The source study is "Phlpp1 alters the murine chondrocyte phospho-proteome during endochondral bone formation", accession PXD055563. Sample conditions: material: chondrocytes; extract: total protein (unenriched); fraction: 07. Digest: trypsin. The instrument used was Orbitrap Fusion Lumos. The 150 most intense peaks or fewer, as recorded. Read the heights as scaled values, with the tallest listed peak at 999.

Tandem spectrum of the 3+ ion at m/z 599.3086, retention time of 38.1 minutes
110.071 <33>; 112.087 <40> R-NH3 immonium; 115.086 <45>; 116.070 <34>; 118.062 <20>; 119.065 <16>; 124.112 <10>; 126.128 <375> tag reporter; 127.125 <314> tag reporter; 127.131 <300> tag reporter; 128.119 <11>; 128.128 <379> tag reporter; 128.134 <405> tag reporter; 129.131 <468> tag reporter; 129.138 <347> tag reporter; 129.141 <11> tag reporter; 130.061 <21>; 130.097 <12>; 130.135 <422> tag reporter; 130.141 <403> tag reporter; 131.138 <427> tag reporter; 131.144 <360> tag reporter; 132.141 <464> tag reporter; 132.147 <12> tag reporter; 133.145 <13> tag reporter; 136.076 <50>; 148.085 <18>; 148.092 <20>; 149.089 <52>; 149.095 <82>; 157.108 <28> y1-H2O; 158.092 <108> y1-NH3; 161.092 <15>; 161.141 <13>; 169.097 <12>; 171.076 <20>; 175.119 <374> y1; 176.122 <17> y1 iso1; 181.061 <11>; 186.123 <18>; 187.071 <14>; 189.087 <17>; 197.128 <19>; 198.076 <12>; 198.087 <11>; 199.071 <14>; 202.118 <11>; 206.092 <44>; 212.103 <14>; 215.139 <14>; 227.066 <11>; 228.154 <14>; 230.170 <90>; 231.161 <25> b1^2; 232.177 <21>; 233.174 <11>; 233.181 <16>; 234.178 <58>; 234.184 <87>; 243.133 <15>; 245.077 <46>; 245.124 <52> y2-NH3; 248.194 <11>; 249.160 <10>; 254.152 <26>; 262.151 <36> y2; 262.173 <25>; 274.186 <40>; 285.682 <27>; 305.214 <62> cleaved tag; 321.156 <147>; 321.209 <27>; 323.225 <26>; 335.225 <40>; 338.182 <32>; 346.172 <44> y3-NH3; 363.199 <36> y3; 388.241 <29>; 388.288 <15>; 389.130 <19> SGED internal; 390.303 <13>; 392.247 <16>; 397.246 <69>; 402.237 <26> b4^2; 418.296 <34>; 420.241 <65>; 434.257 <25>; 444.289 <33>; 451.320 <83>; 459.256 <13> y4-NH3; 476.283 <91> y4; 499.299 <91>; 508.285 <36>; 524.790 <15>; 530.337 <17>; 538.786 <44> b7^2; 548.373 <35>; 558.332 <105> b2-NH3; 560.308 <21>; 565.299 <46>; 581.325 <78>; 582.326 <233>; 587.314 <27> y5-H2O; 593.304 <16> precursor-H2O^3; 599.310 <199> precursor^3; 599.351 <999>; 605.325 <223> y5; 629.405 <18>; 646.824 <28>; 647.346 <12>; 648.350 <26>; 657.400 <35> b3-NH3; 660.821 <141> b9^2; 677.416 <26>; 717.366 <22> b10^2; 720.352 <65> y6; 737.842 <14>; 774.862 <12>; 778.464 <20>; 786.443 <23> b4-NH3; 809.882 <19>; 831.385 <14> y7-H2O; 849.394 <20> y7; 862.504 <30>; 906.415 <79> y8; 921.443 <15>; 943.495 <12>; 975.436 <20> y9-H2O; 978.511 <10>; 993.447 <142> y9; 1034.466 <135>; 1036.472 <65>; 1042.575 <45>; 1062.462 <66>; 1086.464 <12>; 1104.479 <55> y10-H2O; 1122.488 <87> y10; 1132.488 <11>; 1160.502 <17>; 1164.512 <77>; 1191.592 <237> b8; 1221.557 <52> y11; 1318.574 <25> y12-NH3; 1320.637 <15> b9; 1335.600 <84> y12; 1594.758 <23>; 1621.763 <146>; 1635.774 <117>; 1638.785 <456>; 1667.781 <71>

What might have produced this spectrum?
[+304.2071]-RNVESGEDELTSR [very strong, 99%]

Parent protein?
Serine/threonine-protein phosphatase PGAM5, mitochondrial (Pgam5, Q8BX10), residues 75 to 87.

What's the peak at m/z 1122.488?
For m/z 1122.488, the assignment is y10: the last 10 residues (ESGEDELTSR), charge 1+.